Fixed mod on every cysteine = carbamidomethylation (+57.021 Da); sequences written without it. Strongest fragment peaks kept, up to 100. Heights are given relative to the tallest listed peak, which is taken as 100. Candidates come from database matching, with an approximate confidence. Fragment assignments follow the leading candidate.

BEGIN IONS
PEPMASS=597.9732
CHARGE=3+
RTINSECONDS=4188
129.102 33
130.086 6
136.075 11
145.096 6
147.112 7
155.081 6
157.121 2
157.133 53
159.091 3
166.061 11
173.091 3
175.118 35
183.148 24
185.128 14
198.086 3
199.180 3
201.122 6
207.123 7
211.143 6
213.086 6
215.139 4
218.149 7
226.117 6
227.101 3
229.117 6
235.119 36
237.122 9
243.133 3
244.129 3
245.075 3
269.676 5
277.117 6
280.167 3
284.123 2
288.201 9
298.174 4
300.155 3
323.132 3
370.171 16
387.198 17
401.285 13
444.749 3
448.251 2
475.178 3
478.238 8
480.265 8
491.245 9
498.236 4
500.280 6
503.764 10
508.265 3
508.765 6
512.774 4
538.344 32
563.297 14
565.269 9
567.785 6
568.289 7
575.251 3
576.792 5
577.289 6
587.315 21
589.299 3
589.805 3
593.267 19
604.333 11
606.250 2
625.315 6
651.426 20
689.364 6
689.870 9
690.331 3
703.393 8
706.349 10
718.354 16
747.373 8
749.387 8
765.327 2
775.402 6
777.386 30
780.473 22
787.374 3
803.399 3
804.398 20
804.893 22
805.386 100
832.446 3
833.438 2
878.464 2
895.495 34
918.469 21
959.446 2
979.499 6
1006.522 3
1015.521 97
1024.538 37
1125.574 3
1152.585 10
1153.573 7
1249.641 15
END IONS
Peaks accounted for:
175.118	y1+
387.198	y3+
500.280	y4+
587.315	y5+
718.354	y6+
805.386	y7+
918.469	y8+
1015.521	y9+
508.265	y9++
1152.585	y10+
576.792	y10++
1249.641	y11+
625.315	y11++
689.364	y12++
804.398	y14++
185.128	b2+
300.155	b3+
777.386	b7+
370.171	y3-NH3+
787.374	y7-H2O+
567.785	y10-H2O++
157.133	a2+
749.387	a7+
183.148	int PI-CO
201.122	int IS
207.123	int PH-CO
211.143	int PI
213.086	int PD
229.117	int LD
235.119	int PH
244.129	int DK
280.167	int PIS-H2O
298.174	int PIS
478.238	int DKPH
568.289	y10-H2O++ 13C
577.289	y10++ 13C
689.870	y12++ 13C
804.893	y14++ 13C
What it could be:
1. ALDDKPHPISMSLPDR 0.99
Mass error: -0.4 ppm | Source protein: DUOX (MEDL_49122, A0A8S3TSJ0) | Organism: Mytilus edulis | Precursor neutral mass: 1790.898 Da

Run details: Sample origin: Mytilus edulis. Recorded for this sample: material: digestive gland mitochondria; extract: phosphoprotein enrichment; treatment: hypoxia-reoxygenation (10 min anoxia, 15 min reoxygenation). Proteins were digested with trypsin. The spectra were recorded on Q Exactive.